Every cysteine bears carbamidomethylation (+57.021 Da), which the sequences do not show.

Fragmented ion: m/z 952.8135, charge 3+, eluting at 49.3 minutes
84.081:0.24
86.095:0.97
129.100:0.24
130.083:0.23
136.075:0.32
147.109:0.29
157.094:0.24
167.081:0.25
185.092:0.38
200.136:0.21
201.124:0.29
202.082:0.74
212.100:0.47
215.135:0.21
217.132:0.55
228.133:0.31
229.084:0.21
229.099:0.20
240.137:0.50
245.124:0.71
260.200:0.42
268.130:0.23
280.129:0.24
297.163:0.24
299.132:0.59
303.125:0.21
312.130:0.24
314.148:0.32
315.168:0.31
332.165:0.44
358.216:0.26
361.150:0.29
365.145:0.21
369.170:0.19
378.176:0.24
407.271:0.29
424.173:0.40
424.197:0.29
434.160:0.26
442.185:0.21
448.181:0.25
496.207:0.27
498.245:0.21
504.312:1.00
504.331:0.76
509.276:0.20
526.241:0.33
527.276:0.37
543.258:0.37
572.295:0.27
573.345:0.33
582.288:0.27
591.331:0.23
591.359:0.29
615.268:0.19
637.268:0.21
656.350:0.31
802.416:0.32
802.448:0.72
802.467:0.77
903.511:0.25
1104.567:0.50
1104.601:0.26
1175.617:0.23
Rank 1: GSLSNLNNTYNSITTTASNTPNSPFLK (likely); else GSLNNLNSTYNSITTTASNTPNSPFLK (long shot)
Observed mass: 2855.419 Da
Assigned peaks, taking the likeliest candidate:
147.11: y1
260.20: y2
407.27: y3
504.31: y4
591.36: y5
802.45: y7
903.51: y8
509.28: y9^2
1104.57: y10
1175.62: y11
572.30: b6
129.10: y1-18
130.08: y1-17
573.35: y5-18
240.14: b3-18
442.19: b5-17
297.16: int LSN-18
299.13: int PNS
314.15: int SPF-18
315.17: int LSN
332.17: int SPF
358.22: int PFL
365.15: int YNS
543.26: int PNSPF
656.35: int PNSPFL
84.08: imm K-17
86.10: imm L/I
136.08: imm Y

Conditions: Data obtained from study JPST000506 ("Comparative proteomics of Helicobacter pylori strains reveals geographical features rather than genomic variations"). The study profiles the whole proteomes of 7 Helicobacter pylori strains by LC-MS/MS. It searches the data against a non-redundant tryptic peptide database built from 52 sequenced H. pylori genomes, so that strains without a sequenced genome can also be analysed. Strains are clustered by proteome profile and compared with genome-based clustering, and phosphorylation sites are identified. Digestion of the proteins employed trypsin.